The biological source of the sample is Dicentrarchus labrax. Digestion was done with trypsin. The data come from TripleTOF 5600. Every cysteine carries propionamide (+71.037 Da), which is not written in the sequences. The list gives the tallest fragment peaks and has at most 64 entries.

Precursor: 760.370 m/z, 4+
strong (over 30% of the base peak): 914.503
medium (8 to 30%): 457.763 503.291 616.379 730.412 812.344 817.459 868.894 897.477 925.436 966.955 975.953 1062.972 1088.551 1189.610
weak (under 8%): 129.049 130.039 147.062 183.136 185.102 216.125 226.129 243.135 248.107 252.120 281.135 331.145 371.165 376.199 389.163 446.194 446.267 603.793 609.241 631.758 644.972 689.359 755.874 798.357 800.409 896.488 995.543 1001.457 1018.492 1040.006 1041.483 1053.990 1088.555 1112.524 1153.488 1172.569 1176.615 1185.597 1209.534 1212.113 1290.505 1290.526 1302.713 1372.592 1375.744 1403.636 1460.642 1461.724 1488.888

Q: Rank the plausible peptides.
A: HNHGFMWNEHLGYILTCPSNLGTGLR (99%)

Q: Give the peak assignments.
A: 389.163: b(3), 446.194: b(4), 446.267: y(4), 457.763: y(9)++, 503.291: y(5), 616.379: y(6), 730.412: y(7), 755.874: precursor-H2O++++, 812.344: b(13)++, 817.459: y(8), 868.894: b(14)++, 896.488: y(9)-H2O, 897.477: y(9)-NH3, 914.503: y(9), 925.436: b(15)++, 966.955: b(16)-H2O++, 975.953: b(16)++, 1053.990: b(17)-H2O++, 1062.972: b(17)++, 1088.551: y(10), 1172.569: y(11)-NH3, 1189.610: y(11), 1290.526: b(10), 1460.642: b(12)